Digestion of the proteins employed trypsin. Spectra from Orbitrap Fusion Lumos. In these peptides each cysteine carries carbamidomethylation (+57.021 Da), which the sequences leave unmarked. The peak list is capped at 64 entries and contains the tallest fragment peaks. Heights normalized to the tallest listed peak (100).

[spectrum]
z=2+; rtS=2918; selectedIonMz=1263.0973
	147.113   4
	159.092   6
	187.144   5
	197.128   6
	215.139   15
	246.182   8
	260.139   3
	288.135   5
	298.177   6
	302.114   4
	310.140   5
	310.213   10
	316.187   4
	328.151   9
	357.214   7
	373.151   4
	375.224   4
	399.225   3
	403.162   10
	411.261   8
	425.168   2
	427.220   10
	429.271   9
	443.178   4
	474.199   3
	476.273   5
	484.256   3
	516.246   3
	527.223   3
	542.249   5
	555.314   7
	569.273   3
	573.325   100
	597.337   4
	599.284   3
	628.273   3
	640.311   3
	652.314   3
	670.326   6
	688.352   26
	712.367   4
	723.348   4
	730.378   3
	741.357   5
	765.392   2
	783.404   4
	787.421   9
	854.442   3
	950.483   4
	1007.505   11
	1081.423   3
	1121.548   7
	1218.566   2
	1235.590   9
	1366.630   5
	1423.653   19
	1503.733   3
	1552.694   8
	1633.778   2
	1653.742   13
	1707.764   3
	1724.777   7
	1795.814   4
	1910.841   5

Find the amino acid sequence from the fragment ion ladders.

The precursor ion at m/z 1263.0973 carries charge 2+, so its neutral mass is 2524.180 Da.

y fragments, read from the C-terminus, starting with one water and one proton (19.018):
y1 147.113: +128.095 = K
y2 246.182: +99.069 = V
y3 375.224: +129.042 = E
y4 476.273: +101.049 = T
y5 573.325: +97.052 = P
y6 688.352: +115.027 = D
y7 787.421: +99.069 = V
y8 950.483: +163.062 = Y
y9 1007.505: +57.022 = G
y10 1121.548: +114.043 = N
y11 1235.590: +114.042 = N
y12 1366.630: +131.040 = M
y13 1423.653: +57.023 = G
y14 1552.694: +129.041 = E
y15 1653.742: +101.048 = T
y16 1724.777: +71.035 = A
y17 1795.814: +71.037 = A
y18 1910.841: +115.027 = D
Gap from the last y ion to MH+: 614.35 = a gap, not read here

Start at 1.007 (a proton) and follow the b series from the N-terminus:
b2 215.139: +214.132 = maybe L/I + T; order not shown
b4 429.271: +214.132 = maybe L/I + T; order not shown
b6 730.378: +301.107 = maybe D + W; order not shown

Across the two ladders, b 429.271 to the complement of y 1910.841: 186.08 = W

Sequence with mass gaps: [214.132 Da][214.132 Da]WDAATEGMNNGYVDPTEVK.

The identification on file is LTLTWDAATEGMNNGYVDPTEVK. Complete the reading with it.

214.132 = LT (calculated 214.132)
214.132 = LT (calculated 214.132)
Whole peptide: calculated 2524.179 Da, measured 2524.180.

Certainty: 0.99
Peaks accounted for: y5 = 573.325 | y6 = 688.352 | y13 = 1423.653 | b2 = 215.139 | y15 = 1653.742 | y9 = 1007.505 | int. TWD = 403.162 | b3-H2O = 310.213 | int. PTEV = 427.220 | y11 = 1235.590 | y7 = 787.421 | int. PTE = 328.151 | b4 = 429.271 | b4-H2O = 411.261 | y2 = 246.182 | y14 = 1552.694 | y10 = 1121.548 | y5-H2O = 555.314 | y3-H2O = 357.214 | y16 = 1724.777 | W immonium = 159.092 | b2-H2O = 197.128 | int. TLT-H2O = 298.177 | a2 = 187.144 | y18 = 1910.841 | int. PTE-H2O = 310.140 | int. TW = 288.135 | y12 = 1366.630 | y4 = 476.273 | b5-H2O = 597.337 | y8 = 950.483 | b6-H2O = 712.367 | y3 = 375.224 | int. TLT = 316.187 | int. WD = 302.114 | y17 = 1795.814 | y1 = 147.113 | int. WDA = 373.151 | int. DPTE = 443.178 | b7-H2O = 783.404 | b8-H2O = 854.442 | int. LTWD = 516.246 | b6 = 730.378 | int. TW-CO = 260.139 | y16-NH3 = 1707.764 | int. TWDA = 474.199 | y11-NH3 = 1218.566